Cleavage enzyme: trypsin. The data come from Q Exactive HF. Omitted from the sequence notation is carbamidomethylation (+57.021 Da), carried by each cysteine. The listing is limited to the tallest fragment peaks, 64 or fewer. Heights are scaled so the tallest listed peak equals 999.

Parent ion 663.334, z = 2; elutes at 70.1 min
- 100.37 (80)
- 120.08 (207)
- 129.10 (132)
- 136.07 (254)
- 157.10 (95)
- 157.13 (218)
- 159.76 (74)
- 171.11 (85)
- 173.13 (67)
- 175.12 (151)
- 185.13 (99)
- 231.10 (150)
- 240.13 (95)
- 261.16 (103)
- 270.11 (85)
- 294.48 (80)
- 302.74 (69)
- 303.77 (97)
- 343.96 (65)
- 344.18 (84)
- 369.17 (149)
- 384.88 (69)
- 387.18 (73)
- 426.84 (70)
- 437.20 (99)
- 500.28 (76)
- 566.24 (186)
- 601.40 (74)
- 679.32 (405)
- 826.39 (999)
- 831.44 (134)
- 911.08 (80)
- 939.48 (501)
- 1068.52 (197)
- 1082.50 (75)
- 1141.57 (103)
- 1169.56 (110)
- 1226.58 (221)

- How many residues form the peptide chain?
  Residue count: 11.

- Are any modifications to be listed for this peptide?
  No.

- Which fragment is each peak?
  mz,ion
826.39,y6+
939.48,y7+
679.32,y5+
1226.58,y10+
120.08,imm. F
1068.52,y8+
566.24,y4+
175.12,y1+
231.10,int TE
369.17,b4-H2O+
129.10,a2+
1169.56,y9+
261.16,int IF
437.20,y3+
157.10,b2+
240.13,b3-H2O+
344.18,int TEI
387.18,b4+

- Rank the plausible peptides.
  VGTEIFLEMMR
Match probability: 0.99

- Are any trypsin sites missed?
  The peptide contains none.

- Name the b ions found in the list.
  b2 and b4.